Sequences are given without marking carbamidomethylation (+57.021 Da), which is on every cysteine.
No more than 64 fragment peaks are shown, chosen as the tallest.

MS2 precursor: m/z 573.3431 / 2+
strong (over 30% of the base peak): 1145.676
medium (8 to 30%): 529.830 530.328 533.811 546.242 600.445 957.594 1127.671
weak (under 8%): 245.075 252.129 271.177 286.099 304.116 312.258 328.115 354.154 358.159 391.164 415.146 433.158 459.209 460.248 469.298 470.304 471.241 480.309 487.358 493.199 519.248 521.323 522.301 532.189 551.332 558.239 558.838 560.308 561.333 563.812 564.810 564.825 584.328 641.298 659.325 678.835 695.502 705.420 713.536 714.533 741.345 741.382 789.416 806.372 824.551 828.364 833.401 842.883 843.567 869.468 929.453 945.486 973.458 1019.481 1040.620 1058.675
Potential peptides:
* STDEILLVKK (confident)
Monoisotopic mass: 1144.6703 Da; Precursor error: +1.1 ppm; Matched intensity: 57%; Observed mass: 1144.672 Da
Annotated peaks:
m/z 286.099: b3-18
m/z 304.116: b3
m/z 358.159: internal DEI
m/z 415.146: b4-18
m/z 433.158: b4
m/z 459.209: internal TDEI
m/z 470.304: y8-18^2
m/z 487.358: y4
m/z 521.323: y9-17^2
m/z 529.830: y9^2
m/z 530.328: y9^2 iso1
m/z 546.242: b5
m/z 564.825: p-17^2
m/z 600.445: y5
m/z 659.325: b6
m/z 713.536: y6
m/z 824.551: y7-18
m/z 957.594: y8
m/z 1040.620: y9-18
m/z 1145.676: p

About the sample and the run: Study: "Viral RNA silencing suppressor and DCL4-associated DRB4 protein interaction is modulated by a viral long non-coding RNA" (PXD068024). Sample species: Nicotiana benthamiana. Digestion was done with trypsin.